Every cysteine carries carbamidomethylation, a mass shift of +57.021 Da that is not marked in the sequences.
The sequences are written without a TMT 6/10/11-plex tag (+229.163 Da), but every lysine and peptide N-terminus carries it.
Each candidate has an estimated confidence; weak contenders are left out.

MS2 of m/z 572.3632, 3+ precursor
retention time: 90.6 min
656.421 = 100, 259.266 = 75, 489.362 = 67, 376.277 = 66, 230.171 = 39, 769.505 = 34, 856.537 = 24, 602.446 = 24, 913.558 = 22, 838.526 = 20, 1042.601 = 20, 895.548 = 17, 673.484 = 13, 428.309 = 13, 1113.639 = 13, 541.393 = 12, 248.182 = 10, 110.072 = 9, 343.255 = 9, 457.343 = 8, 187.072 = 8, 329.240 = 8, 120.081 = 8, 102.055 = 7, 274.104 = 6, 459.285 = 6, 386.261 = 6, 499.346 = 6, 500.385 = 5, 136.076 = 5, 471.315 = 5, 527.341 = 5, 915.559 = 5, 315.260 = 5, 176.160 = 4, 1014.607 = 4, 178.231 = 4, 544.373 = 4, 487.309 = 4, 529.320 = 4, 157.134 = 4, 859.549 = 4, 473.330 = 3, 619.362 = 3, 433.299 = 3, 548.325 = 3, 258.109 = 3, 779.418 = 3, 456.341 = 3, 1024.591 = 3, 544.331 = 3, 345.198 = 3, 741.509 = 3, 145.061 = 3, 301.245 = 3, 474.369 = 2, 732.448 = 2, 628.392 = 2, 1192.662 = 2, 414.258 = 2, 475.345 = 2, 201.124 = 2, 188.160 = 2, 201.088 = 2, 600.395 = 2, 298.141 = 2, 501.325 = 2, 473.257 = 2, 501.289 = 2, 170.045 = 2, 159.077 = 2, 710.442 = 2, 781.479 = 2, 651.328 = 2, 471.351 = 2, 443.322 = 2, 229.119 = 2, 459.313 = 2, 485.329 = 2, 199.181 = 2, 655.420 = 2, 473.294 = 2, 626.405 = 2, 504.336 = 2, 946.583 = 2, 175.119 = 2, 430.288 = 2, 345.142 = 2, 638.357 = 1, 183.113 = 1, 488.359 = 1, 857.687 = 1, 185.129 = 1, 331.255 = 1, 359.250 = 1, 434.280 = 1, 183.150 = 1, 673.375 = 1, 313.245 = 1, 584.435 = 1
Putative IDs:
- VVLDISGEALLK: 99%
Mods: only the fixed ones
Intensity explained: 67%
Backbone bonds with an ion: 11 of 11
Precursor neutral mass: 1714.068 Da
Order not shown by the fragments: none
Fragment matches:
- 656.421: b4
- 489.362: y2
- 376.277: y1
- 230.171: cleaved tag
- 769.505: b5
- 856.537: b6
- 602.446: y3
- 913.558: b7
- 838.526: b6-H2O
- 1042.601: b8
- 895.548: b7-H2O
- 673.484: y4
- 428.309: b2
- 1113.639: b9
- 541.393: b3
- 187.072: int GE
- 329.240: b1
- 102.055: immonium E
- 274.104: int SGE
- 1014.607: a8
- 157.134: int AL-CO
- 859.549: y6
- 258.109: int GEA
- 1024.591: b8-H2O
- 741.509: a5
- 145.061: int SG
- 301.245: a1
- 201.124: int IS
- 201.088: int EA
- 159.077: int GE-CO
- 471.351: y2-H2O
- 229.119: int LD
- 946.583: y7
- 345.142: int SGEA
- 183.113: int IS-H2O
- 185.129: int AL
- 359.250: y1-NH3
- 584.435: y3-H2O

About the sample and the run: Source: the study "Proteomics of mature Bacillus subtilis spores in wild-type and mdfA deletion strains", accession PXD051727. The sample originates from Bacillus subtilis PY79. Sample conditions: strain: PY79; material: mature spores; extract: high pH reversed-phase peptide fraction; fraction: 5. Protease: trypsin. Measured on Orbitrap Fusion.